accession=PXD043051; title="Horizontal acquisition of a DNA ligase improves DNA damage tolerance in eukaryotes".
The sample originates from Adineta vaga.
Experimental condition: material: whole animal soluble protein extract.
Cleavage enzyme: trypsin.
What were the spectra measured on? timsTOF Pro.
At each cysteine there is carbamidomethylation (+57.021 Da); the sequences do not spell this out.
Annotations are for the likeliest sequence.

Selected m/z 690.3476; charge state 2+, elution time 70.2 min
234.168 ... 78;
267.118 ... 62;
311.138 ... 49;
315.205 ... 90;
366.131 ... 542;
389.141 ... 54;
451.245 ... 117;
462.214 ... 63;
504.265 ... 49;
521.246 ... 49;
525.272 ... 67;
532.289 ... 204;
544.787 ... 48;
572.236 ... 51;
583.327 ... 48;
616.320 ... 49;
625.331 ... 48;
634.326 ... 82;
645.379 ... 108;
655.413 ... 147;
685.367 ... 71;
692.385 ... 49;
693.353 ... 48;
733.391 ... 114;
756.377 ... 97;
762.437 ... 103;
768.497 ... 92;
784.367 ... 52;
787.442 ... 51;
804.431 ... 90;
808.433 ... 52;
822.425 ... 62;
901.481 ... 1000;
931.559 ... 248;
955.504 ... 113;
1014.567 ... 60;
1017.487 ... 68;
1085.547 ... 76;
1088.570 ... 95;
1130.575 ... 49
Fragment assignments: 521.246: y4; 634.326: y5; 733.391: y6; 804.431: y7; 901.481: y8; 451.245: y8^2+; 1014.567: y9; 366.131: b3; 616.320: y5-H2O
Best hit: SDYLPAVLENMK [0.99]
PTMs: none
Molecular formula: C61H98N14O20S
Precursor error: +0.3 ppm
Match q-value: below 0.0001
Measured neutral mass: 1378.681 Da